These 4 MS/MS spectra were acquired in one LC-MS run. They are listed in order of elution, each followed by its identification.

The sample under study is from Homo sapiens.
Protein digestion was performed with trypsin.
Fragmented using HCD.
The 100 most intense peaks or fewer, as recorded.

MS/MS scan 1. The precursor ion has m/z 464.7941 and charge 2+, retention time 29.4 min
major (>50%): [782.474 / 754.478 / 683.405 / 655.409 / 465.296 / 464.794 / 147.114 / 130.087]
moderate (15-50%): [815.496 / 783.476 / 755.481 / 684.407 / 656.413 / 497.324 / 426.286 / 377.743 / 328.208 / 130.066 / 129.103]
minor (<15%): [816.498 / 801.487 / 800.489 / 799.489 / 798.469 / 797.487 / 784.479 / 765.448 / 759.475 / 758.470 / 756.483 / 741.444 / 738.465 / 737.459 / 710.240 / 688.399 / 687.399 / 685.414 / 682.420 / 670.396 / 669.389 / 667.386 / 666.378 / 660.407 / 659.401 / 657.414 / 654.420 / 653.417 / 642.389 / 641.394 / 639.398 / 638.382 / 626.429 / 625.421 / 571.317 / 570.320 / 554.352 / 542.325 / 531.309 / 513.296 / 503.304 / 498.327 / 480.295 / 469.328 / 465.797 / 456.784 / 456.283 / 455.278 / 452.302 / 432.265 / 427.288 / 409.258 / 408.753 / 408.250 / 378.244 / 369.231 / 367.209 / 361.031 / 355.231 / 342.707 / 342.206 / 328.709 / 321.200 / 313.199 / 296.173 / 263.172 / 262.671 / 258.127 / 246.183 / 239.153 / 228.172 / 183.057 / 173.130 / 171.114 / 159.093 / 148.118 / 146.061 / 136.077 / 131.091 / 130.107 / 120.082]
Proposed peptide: LGVRAWVK
Reliability: very high
Chemical formula: C44H73N13O9; Error: +8.8 ppm; Measured neutral mass: 927.574 Da
Annotated peaks: 129.103 is y1-H2O, 130.087 is y1-NH3, 130.107 is y1-H2O iso1, 131.091 is y1-NH3 iso1, 147.114 is y1, 148.118 is y1 iso1, 159.093 is imm W, 171.114 is b2, 228.172 is y2-H2O, 246.183 is y2, 258.127 is internal AW, 313.199 is internal GVR, 342.206 is b6 2+, 342.707 is b6 2+ iso1, 408.250 is y7 2+, 408.753 is y7 2+ iso1, 409.258 is y7 2+ iso2, 426.286 is b4, 427.288 is b4 iso1, 432.265 is y3, 456.283 is parent-NH3 2+, 456.784 is parent-NH3 2+ iso1, 464.794 is parent 2+, 465.296 is parent 2+ iso1, 465.797 is parent 2+ iso2, 469.328 is a5, 480.295 is b5-NH3, 497.324 is b5, 498.327 is b5 iso1, 503.304 is y4, 513.296 is internal VRAW, 655.409 is a6, 656.413 is a6 iso1, 657.414 is a6 iso2, 659.401 is y5, 660.407 is y5 iso1, 666.378 is b6-NH3, 667.386 is b6-NH3 iso1, 683.405 is b6, 684.407 is b6 iso1, 685.414 is b6 iso2, 741.444 is y6-NH3, 754.478 is a7, 755.481 is a7 iso1, 756.483 is a7 iso2, 758.470 is y6, 759.475 is y6 iso1, 765.448 is b7-NH3, 782.474 is b7, 783.476 is b7 iso1, 784.479 is b7 iso2, 798.469 is y7-NH3, 815.496 is y7, 816.498 is y7 iso1

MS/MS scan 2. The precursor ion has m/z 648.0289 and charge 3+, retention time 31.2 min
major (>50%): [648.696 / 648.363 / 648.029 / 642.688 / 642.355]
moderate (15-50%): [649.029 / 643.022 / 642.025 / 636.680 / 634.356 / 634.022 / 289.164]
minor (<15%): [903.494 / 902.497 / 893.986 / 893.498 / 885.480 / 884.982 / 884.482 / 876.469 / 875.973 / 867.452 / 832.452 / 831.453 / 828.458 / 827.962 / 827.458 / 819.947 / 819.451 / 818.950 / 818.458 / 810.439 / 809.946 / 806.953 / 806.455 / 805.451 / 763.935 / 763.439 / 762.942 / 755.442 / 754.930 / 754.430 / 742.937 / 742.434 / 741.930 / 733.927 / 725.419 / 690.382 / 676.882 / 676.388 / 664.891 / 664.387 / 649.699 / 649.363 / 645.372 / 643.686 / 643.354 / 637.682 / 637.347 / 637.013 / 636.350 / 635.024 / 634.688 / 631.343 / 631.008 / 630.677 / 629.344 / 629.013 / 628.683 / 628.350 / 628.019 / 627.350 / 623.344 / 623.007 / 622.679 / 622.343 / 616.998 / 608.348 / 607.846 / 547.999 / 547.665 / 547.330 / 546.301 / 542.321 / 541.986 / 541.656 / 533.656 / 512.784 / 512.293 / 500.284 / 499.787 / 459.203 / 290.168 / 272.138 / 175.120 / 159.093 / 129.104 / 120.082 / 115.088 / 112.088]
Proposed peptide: (+42.01)-MERRLGVRAWVKENR
Reliability: very high
Chemical formula: C83H140N30O22S; Error: +8.7 ppm; Measured neutral mass: 1941.065 Da
Annotated peaks: 112.088 is imm R-NH3, 159.093 is imm W, 175.120 is y1, 272.138 is y2-NH3, 289.164 is y2, 290.168 is y2 iso1, 459.203 is b3, 546.301 is y4, 547.330 is y13 3+, 547.665 is y13 3+ iso1, 547.999 is y13 3+ iso2, 607.846 is y10 2+, 608.348 is y10 2+ iso1, 628.350 is y5-NH3, 642.025 is parent-H2O 3+, 642.355 is parent-NH3 3+, 642.688 is parent-NH3 3+ iso1, 643.022 is parent-NH3 3+ iso2, 643.354 is parent-NH3 3+ iso3, 645.372 is y5, 648.029 is parent 3+, 648.363 is parent 3+ iso1, 648.696 is parent 3+ iso2, 649.029 is parent 3+ iso3, 664.387 is y11 2+, 664.891 is y11 2+ iso1, 690.382 is b11-NH3 2+, 733.927 is y12-NH3 2+, 742.434 is y12 2+, 742.937 is y12 2+ iso1, 754.430 is b12-NH3 2+, 754.930 is b12-NH3 2+ iso1, 762.942 is b12 2+, 763.439 is b12 2+ iso1, 763.935 is b12 2+ iso2, 818.458 is b13-H2O 2+, 818.950 is b13-NH3 2+, 819.451 is b13-NH3 2+ iso1, 819.947 is b13-NH3 2+ iso2, 827.458 is b13 2+, 827.962 is b13 2+ iso1, 828.458 is b13 2+ iso2, 831.453 is y6, 832.452 is y6 iso1, 867.452 is b7-NH3, 875.973 is b14-NH3 2+, 876.469 is b14-NH3 2+ iso1, 884.482 is b7, 902.497 is y7, 903.494 is y7 iso1

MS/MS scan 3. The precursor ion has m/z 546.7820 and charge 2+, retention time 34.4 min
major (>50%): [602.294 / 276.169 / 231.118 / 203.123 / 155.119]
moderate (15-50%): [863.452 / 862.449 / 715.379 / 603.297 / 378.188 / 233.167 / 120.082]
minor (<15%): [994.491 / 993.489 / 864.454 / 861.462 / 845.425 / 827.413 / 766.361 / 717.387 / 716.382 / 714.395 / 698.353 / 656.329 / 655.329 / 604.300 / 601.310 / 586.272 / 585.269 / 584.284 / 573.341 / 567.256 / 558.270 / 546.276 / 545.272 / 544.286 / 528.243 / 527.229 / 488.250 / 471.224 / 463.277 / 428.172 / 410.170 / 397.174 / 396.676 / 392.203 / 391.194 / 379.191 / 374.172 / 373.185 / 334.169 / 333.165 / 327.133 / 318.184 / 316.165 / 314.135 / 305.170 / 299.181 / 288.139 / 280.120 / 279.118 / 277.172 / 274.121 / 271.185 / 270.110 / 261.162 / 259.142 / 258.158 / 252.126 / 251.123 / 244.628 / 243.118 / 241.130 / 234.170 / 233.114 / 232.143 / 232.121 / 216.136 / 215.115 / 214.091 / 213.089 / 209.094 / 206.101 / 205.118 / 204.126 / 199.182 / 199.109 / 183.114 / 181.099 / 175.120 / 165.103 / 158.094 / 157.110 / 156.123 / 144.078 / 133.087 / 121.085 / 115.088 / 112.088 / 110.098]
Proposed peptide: VMFIGGPN(+0.98)TR
Reliability: very high
Chemical formula: C48H77N13O14S; Error: +5.6 ppm; Measured neutral mass: 1091.549 Da
Annotated peaks: 112.088 is imm R-NH3, 120.082 is imm F, 121.085 is imm F iso1, 157.110 is y1-H2O, 158.094 is y1-NH3, 175.120 is y1, 203.123 is a2, 204.126 is a2 iso1, 213.089 is internal PN(+0.98), 231.118 is b2, 232.121 is b2 iso1, 233.167 is internal FI-CO, 234.170 is internal FI-CO iso1, 251.123 is internal MF-CO, 252.126 is internal MF-CO iso1, 258.158 is y2-H2O, 259.142 is y2-NH3, 261.162 is internal FI, 270.110 is internal GPN(+0.98), 276.169 is y2, 277.172 is y2 iso1, 279.118 is internal MF, 280.120 is internal MF iso1, 314.135 is internal PN(+0.98)T, 318.184 is internal FIG, 327.133 is internal GGPN(+0.98), 373.185 is y3-H2O, 374.172 is y3-NH3, 378.188 is b3, 379.191 is b3 iso1, 391.194 is y3, 392.203 is internal MFI, 471.224 is y4-NH3, 488.250 is y4, 528.243 is y5-NH3, 584.284 is y6-H2O, 585.269 is y6-NH3, 586.272 is y6-NH3 iso1, 602.294 is y6, 603.297 is y6 iso1, 604.300 is y6 iso2, 698.353 is y7-NH3, 715.379 is y7, 716.382 is y7 iso1, 717.387 is y7 iso2, 845.425 is y8-NH3, 862.449 is y8, 863.452 is y8 iso1, 864.454 is y8 iso2, 993.489 is y9, 994.491 is y9 iso1

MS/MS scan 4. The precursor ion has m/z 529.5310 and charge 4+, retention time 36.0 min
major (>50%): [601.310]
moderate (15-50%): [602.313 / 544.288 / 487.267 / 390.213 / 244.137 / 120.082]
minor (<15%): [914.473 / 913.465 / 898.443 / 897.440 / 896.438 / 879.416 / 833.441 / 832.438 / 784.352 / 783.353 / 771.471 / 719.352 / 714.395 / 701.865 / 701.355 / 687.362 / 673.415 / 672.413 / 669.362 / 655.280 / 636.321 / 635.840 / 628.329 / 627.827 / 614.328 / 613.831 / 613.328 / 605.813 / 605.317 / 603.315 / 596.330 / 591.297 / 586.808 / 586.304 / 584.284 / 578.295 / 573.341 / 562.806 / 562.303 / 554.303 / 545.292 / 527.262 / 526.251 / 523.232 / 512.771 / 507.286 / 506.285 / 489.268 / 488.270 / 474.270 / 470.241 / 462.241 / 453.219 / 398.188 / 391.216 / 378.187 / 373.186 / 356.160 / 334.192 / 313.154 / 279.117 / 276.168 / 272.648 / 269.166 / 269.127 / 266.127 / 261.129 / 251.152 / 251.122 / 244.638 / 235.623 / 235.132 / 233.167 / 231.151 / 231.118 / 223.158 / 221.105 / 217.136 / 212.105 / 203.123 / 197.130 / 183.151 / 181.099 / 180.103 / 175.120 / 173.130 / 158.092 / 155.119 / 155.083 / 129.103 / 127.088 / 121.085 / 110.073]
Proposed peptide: LM(+15.99)HQEQLKVMFIGGPNTR
Reliability: very high
Chemical formula: C92H151N27O26S2; Error: +8.7 ppm; Measured neutral mass: 2114.095 Da
Annotated peaks: 110.073 is imm H, 120.082 is imm F, 121.085 is imm F iso1, 127.088 is internal GP-CO, 155.083 is internal GP, 158.092 is y1-NH3, 175.120 is y1, 197.130 is b2-CH4SO, 203.123 is internal VM-CO, 212.105 is internal PN, 231.118 is internal VM, 235.132 is y4-H2O 2+, 235.623 is y4-NH3 2+, 244.137 is y4 2+, 244.638 is y4 2+ iso1, 251.122 is internal MF-CO, 261.129 is b2, 266.127 is internal HQ, 269.127 is internal GPN, 272.648 is y5 2+, 276.168 is y2, 279.117 is internal MF, 313.154 is internal PNT, 334.192 is b3-CH4SO, 373.186 is y3-NH3, 378.187 is internal VMF, 390.213 is y3, 391.216 is y3 iso1, 398.188 is b3, 470.241 is y4-NH3, 487.267 is y4, 488.270 is y4 iso1, 506.285 is internal KVMF, 507.286 is internal KVMF iso1, 512.771 is b8 2+, 523.232 is internal HQEQ, 526.251 is b4, 527.262 is y5-NH3, 544.288 is y5, 545.292 is y5 iso1, 562.303 is b9 2+, 562.806 is b9 2+ iso1, 584.284 is y6-NH3, 591.297 is b5-CH4SO, 601.310 is y6, 602.313 is y6 iso1, 603.315 is y6 iso2, 627.827 is b10 2+, 628.329 is b10 2+ iso1, 701.355 is b11 2+, 714.395 is y7, 719.352 is b6-CH4SO, 783.353 is b6, 784.352 is b6 iso1, 832.438 is b7-CH4SO, 833.441 is b7-CH4SO iso1, 879.416 is b7-NH3, 896.438 is b7, 897.440 is b7 iso1, 898.443 is b7 iso2